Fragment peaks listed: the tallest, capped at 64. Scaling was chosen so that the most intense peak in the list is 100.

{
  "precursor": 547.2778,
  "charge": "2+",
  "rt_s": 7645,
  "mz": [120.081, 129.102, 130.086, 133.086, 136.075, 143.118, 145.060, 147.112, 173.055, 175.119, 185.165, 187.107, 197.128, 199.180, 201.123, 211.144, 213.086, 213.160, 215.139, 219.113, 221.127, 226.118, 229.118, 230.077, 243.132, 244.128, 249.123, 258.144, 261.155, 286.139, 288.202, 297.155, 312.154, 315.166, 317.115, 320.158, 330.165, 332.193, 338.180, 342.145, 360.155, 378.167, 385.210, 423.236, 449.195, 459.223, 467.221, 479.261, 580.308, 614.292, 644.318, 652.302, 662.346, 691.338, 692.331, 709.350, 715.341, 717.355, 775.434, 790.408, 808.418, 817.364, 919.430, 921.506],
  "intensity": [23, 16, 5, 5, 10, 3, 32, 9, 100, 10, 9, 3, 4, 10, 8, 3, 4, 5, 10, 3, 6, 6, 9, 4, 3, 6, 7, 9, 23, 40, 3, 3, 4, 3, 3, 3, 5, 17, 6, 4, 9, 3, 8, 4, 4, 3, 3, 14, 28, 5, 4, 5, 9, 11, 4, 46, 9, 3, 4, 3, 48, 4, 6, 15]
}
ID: [Carbamyl]-EIVETFANK - 0.99
Mods: carbamylation on the N-terminus | Protein's organism: Homo sapiens | Residues the ladder does not order: none
Peaks accounted for: imm. F (120.08) | y1-H2O (129.10) | y1-NH3 (130.09) | a1 (145.06) | y1 (147.11) | b1 (173.06) | internal IV-CO (185.17) | internal VE-CO (201.12) | internal IV (213.16) | internal FA (219.11) | internal TF-CO (221.13) | internal VE (229.12) | y2-NH3 (244.13) | internal TF (249.12) | a2 (258.14) | y2 (261.16) | b2 (286.14) | internal VET-H2O (312.15) | y3-NH3 (315.17) | internal TFA (320.16) | internal VET (330.17) | y3 (332.19) | internal ETF-H2O (360.16) | internal ETF (378.17) | b3 (385.21) | y4 (479.26) | y5 (580.31) | y6-H2O (691.34) | y6 (709.35) | y7-H2O (790.41) | y7 (808.42) | y8 (921.51)

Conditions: Organism(s): Homo sapiens. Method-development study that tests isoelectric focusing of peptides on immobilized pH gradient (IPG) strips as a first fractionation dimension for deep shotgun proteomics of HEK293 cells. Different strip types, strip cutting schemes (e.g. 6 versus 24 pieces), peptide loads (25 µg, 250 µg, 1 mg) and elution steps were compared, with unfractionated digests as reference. Sample conditions: run type: fraction series; strain: HEK293; material: cells; dose: 250 µg peptide; fraction: 01. Cleavage enzyme: trypsin. Fragment ions were generated by HCD.